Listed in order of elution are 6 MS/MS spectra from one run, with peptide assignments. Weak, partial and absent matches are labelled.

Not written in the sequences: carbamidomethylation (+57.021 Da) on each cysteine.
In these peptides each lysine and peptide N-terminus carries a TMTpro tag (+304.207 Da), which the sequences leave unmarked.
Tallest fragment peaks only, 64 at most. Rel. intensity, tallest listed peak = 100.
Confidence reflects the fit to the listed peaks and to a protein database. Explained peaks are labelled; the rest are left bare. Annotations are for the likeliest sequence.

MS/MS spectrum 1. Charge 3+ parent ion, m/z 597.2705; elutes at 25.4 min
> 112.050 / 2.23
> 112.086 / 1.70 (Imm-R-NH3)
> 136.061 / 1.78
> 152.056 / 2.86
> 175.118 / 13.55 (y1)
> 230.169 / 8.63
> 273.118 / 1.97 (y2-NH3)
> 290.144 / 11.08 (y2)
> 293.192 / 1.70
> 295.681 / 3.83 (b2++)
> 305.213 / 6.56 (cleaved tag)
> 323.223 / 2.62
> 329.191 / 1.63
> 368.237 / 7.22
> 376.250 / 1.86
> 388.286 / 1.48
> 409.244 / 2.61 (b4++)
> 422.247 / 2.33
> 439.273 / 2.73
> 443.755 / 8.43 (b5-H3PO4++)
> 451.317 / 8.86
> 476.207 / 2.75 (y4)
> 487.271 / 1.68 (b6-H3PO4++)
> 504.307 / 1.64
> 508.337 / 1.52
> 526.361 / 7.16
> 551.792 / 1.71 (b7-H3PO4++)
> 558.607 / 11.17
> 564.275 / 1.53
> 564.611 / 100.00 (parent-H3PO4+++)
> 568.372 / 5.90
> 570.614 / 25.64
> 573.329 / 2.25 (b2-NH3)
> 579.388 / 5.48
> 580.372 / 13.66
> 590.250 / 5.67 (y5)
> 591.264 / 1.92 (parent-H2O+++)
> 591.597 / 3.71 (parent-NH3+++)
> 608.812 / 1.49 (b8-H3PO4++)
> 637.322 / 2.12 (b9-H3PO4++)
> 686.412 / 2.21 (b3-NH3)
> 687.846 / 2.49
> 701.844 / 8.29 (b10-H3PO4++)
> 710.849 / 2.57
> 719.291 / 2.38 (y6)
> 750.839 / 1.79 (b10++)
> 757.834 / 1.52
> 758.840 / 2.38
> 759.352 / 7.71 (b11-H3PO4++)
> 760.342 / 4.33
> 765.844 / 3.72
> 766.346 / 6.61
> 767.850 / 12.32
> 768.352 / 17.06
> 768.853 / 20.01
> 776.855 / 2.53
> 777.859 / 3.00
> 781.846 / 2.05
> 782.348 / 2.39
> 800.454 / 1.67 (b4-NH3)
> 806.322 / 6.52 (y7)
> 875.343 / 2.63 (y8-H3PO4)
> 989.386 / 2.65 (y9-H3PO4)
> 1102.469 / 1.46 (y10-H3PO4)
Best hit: ERLNS(ph)SENGEDR
Reliability: 99%
Calculated monoisotopic mass: 1788.7964 Da | Observed mass: 1788.790 Da

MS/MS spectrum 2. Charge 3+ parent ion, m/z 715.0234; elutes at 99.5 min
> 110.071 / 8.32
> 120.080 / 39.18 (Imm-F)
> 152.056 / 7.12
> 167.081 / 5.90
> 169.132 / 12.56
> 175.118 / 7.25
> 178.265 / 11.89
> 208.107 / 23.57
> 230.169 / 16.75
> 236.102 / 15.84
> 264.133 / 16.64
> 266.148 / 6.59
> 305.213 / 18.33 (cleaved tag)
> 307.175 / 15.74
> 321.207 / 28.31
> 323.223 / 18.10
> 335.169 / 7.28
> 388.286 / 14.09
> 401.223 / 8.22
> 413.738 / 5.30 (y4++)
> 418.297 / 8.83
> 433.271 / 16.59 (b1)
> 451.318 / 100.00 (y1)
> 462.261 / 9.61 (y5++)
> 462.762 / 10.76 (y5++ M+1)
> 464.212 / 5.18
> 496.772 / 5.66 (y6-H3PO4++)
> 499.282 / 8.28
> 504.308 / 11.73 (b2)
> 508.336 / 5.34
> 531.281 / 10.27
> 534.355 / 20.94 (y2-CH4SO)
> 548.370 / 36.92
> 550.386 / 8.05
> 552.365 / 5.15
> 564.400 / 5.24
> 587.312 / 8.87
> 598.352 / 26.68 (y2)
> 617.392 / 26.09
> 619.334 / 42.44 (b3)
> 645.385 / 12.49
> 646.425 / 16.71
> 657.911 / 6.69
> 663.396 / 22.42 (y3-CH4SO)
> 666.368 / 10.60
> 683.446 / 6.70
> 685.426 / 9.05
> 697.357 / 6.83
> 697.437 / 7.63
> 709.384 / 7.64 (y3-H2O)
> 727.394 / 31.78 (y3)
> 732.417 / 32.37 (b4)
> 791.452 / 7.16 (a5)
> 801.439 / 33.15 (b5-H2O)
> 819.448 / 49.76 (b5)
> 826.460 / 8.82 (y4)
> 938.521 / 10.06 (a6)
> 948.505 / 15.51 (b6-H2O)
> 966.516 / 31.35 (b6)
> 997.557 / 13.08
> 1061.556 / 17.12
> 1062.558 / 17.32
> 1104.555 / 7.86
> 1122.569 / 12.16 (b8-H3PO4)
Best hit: QADLSFSS(ph)PVEM(ox)K
Reliability: 95%
Calculated monoisotopic mass: 2142.0565 Da | Observed mass: 2142.048 Da

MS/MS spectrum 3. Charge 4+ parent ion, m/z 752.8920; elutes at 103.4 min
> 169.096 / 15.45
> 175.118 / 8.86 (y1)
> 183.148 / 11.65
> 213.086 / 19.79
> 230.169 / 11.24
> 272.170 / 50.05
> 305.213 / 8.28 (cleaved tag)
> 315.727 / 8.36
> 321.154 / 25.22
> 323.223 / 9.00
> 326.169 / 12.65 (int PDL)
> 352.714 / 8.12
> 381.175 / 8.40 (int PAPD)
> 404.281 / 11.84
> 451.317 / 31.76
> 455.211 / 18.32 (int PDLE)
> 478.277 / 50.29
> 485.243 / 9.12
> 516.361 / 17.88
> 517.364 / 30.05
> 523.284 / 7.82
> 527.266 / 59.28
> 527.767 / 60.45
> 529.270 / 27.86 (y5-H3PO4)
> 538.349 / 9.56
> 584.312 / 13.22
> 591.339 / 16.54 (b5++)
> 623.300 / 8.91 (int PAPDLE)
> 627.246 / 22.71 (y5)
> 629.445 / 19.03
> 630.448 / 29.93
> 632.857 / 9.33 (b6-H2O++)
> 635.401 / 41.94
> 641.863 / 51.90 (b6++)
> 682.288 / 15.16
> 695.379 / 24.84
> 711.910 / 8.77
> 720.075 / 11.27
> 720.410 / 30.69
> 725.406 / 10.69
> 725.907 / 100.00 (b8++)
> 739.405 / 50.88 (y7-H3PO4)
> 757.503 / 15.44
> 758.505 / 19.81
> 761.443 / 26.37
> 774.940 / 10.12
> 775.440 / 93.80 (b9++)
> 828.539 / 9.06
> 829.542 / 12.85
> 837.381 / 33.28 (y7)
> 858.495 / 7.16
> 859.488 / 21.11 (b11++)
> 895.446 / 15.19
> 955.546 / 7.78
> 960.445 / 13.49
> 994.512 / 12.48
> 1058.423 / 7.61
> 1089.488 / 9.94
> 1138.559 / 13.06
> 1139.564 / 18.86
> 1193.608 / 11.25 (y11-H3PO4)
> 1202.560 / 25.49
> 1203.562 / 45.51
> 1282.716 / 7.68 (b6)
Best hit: KDNSQTPAVPAPDLEPIPSTS(ph)R
Reliability: 40%
Other contenders: KDNSQTPAVPAPDLEPIPS(ph)TSR (prob. 30%); KDNSQTPAVPAPDLEPIPST(ph)SR (prob. 15%)
Observed mass: 3007.539 Da

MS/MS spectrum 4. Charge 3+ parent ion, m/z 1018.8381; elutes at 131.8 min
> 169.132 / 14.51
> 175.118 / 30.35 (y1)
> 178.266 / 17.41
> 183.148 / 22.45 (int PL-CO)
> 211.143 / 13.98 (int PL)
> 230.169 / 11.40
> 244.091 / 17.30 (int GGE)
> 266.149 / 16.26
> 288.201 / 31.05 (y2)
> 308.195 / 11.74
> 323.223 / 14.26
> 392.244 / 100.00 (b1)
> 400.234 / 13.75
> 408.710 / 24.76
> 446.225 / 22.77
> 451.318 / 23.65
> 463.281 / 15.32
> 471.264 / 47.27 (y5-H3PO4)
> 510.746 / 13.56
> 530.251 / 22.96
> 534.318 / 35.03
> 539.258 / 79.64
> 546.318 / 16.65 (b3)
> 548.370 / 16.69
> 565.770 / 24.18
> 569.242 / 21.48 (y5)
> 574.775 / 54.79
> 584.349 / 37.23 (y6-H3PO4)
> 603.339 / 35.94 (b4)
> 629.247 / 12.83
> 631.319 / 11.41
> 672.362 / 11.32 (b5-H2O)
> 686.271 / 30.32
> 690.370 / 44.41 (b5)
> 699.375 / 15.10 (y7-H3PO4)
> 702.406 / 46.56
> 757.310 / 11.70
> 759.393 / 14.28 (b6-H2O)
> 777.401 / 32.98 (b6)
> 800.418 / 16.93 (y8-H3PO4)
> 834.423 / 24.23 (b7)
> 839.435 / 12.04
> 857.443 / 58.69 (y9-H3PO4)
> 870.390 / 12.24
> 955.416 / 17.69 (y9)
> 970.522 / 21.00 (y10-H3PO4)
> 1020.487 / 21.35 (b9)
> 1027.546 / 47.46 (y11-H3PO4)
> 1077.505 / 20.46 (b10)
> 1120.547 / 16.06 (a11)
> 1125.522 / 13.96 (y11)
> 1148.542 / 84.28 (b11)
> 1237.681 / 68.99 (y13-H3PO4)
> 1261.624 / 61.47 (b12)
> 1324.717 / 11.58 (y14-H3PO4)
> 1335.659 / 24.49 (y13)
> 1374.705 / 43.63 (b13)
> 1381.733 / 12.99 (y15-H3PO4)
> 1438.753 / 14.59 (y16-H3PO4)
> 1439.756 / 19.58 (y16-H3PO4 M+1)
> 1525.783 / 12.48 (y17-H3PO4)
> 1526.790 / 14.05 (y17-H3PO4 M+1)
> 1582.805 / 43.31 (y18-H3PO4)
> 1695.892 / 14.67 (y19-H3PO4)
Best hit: SPGGSSGGEGALIGSGGSPLGLGTDIGGS(ph)IR
Reliability: 98%
Calculated monoisotopic mass: 3053.4991 Da | Observed mass: 3053.492 Da

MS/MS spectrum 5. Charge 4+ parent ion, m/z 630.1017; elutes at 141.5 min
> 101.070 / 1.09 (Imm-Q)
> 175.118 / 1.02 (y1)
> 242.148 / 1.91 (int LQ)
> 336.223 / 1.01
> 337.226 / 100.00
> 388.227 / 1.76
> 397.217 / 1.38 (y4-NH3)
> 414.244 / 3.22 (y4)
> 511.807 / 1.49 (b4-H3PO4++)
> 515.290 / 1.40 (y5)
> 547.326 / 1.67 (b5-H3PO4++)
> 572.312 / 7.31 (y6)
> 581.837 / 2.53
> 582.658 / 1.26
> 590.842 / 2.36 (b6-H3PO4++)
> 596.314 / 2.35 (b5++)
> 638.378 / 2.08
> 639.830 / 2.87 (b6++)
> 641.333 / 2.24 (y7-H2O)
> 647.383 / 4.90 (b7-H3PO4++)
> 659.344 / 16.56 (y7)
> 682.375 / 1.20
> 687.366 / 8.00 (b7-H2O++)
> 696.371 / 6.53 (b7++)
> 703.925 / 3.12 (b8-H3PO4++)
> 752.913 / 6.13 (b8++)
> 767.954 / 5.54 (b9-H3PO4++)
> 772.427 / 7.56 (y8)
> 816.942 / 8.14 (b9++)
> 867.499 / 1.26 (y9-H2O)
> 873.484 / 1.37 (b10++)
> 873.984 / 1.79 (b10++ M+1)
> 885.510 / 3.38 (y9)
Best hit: SKS(ph)EASLLQLLSGTPAAR
Reliability: 60%
Other contenders: S(ph)KSEASLLQLLSGTPAAR (prob. 35%)
Observed mass: 2516.378 Da

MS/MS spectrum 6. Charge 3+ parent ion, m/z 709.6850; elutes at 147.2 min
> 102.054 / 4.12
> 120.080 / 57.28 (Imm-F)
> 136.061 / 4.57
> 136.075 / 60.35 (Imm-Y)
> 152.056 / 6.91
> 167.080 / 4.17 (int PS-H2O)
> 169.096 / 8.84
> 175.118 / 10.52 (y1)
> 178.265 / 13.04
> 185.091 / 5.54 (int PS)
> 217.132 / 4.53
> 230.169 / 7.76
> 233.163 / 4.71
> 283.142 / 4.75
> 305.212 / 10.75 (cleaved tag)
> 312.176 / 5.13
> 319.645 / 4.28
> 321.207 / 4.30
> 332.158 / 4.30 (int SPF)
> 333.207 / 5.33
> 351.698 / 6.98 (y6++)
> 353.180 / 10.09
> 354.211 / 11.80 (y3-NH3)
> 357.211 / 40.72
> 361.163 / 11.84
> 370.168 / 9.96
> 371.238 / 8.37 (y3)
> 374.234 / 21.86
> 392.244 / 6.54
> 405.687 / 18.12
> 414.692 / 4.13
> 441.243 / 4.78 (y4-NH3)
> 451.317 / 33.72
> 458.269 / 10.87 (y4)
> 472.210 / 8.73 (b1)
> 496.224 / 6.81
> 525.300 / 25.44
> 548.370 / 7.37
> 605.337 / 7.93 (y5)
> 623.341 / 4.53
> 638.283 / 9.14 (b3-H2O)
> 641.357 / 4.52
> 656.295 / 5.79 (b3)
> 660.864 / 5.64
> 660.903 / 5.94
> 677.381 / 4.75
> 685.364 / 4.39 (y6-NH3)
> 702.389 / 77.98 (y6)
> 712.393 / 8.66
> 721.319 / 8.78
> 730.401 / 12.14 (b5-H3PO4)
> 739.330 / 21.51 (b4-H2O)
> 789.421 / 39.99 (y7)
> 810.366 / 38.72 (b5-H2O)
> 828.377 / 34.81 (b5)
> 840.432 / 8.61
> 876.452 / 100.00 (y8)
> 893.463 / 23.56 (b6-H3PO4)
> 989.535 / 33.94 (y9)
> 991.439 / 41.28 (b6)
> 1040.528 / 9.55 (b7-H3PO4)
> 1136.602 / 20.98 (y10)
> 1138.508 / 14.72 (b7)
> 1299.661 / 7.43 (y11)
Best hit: S(ph)PSTAYFLSSPFSPVR
Reliability: 95%
Calculated monoisotopic mass: 2126.0410 Da | Observed mass: 2126.033 Da

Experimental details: Phosphoproteomics runs (pSer/pThr/pTyr) of TMT-labelled multiplexed samples, acquired in several TMT batches, each fractionated before LC-MS. The sample: fraction: 1. Proteins were subjected to digestion with trypsin. Frag. method: HCD.